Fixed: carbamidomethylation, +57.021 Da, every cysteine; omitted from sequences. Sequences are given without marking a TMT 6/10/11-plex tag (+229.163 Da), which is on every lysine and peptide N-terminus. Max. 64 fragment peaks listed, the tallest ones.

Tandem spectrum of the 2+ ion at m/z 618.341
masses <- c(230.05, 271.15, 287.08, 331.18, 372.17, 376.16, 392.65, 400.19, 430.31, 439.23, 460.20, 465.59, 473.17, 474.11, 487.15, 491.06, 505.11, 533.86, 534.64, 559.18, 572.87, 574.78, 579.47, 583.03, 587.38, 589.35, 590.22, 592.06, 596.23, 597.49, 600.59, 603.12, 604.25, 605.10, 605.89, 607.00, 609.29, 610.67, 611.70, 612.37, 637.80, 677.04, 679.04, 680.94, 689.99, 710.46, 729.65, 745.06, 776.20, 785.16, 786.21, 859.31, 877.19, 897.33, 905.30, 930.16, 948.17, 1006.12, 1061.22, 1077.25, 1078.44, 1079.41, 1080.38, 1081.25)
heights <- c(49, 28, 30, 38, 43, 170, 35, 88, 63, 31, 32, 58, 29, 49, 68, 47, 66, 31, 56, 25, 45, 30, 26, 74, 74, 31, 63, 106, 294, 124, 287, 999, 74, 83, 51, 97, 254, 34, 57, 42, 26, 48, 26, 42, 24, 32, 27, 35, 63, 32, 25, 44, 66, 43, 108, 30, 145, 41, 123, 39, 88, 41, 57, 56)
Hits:
1. TCWVTAIR 99%
Modifications: only the fixed ones
Chemical formula: C52[13C]4H91N14[15N]O14S
Calculated mass: 1234.6695 Da
Cleavages seen: 7 of 7
Protein match: Growth factor receptor-bound protein 14 (Grb14, Q9JLM9)
Location: 329-336
Measured neutral mass: 1234.667 Da
Order taken from the database: none
Fragment assignments: {"559.18": "y5", "905.30": "y7", "491.06": "b2", "677.04": "b3", "776.20": "b4", "877.19": "b5", "948.17": "b6", "1061.22": "b7", "859.31": "b5-18", "609.29": "precursor-18(2+)"}

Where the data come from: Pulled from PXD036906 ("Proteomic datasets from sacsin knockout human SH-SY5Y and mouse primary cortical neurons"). Species: Mus musculus. The proteins underwent trypsin digestion. Fragmentation type: CID. Fragment tolerance: 0.5 m/z.